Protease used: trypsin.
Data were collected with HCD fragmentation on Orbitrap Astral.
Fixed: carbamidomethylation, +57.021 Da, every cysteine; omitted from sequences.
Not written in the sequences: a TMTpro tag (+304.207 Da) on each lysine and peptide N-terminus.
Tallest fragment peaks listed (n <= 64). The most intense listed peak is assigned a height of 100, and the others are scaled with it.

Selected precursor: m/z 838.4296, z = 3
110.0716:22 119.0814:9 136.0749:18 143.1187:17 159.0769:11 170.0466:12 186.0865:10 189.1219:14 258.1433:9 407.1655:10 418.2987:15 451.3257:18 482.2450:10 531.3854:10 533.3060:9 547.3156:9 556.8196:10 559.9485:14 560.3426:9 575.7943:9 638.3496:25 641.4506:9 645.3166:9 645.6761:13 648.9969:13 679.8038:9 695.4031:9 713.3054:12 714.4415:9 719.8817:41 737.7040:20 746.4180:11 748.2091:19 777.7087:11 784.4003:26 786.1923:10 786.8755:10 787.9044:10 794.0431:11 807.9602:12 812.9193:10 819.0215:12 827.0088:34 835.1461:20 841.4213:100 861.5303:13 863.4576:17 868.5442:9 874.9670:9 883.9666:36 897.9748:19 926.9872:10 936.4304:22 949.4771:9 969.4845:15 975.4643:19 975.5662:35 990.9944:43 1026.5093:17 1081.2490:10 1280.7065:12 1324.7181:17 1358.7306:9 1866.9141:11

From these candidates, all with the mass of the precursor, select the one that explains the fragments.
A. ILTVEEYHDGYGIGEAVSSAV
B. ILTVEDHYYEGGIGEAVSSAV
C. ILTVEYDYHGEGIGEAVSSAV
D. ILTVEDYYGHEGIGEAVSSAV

Candidate B.

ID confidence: 99%
Ions assigned:
m/z 110.07: immonium H
m/z 136.07: immonium Y
m/z 189.12: y2
m/z 258.14: y3-H2O
m/z 418.30: b1
m/z 531.39: b2
m/z 556.82: b7²⁺
m/z 638.35: b8²⁺
m/z 719.88: b9²⁺
m/z 784.40: b10²⁺
m/z 812.92: b11²⁺
m/z 841.42: b12²⁺
m/z 897.97: b13²⁺
m/z 975.57: b6
m/z 990.99: b15²⁺
m/z 1026.51: b16²⁺